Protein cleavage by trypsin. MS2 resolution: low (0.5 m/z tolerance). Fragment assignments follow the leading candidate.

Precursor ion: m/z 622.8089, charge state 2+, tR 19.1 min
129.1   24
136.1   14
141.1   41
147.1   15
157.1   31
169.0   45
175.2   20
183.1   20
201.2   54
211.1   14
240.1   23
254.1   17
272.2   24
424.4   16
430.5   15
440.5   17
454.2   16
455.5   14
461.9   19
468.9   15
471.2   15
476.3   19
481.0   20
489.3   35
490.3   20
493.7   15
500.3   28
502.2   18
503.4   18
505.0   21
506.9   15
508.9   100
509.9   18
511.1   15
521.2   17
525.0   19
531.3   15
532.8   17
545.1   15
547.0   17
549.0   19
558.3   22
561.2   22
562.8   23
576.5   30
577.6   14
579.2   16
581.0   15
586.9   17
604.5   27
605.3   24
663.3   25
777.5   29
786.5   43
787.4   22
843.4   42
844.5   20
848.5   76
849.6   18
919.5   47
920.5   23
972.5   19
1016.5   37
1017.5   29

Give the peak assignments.
y1 +K at 147.1; y5 at 489.3; y6 +S at 576.5; y7 +S at 663.3; y8 +N at 777.5; y9 +A at 848.5; y10 +A at 919.5; y11 +P at 1016.5; y11++ at 508.9; a2 at 201.2; y6-H2O or y12++ at 558.3; y6 isotope at 577.6; y9 isotope at 849.6; y10 isotope at 920.5; y11 isotope at 1017.5

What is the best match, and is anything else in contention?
{"EVPAANSSPSSAK": 0.99}

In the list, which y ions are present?
y1, y5, y6, y7, y8, y9, y10 and y11.

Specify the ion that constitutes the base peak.
m/z 508.9 is y11++: the last 11 residues (PAANSSPSSAK), charge 2+.

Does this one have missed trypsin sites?
None were missed.

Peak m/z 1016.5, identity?
Ion y11 is the peak at m/z 1016.5: the last 11 residues (PAANSSPSSAK), charge 1+.